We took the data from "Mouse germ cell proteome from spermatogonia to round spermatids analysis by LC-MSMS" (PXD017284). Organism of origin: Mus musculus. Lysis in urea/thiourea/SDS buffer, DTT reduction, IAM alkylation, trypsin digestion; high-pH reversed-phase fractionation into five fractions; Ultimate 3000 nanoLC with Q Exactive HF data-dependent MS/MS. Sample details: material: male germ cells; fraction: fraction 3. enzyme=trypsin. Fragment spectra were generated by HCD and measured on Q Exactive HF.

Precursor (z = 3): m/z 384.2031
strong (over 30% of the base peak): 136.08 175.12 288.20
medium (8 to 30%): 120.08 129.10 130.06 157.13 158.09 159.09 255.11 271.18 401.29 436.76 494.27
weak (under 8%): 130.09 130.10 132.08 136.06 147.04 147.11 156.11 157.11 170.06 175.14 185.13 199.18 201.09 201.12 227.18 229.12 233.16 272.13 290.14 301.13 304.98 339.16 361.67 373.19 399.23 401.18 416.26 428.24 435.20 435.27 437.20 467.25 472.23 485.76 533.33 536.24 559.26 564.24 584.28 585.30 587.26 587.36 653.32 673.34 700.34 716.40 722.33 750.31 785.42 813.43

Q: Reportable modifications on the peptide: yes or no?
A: No reportable modification.

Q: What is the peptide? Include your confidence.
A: YDREWLLR, probability 0.99

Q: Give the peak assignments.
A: 136.08 [Imm-Y], 157.11 [y1-18], 158.09 [y1-17], 159.09 [Imm-W], 175.12 [y1], 199.18 [internal LL-28], 227.18 [internal LL], 271.18 [y2-17], 288.20 [y2], 401.18 [internal DRE], 401.29 [y3], 428.24 [y6-17(2+)], 435.20 [b3], 436.76 [y6(2+)], 472.23 [internal REW], 485.76 [y7-17(2+)], 494.27 [y7(2+)], 536.24 [a4], 564.24 [b4], 587.26 [internal DREW], 587.36 [y4], 716.40 [y5], 722.33 [a5], 750.31 [b5]

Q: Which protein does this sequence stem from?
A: mRNA export factor GLE1 (Gle1, Q8R322), residues 24 to 31.

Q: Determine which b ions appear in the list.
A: b3, b4 and b5.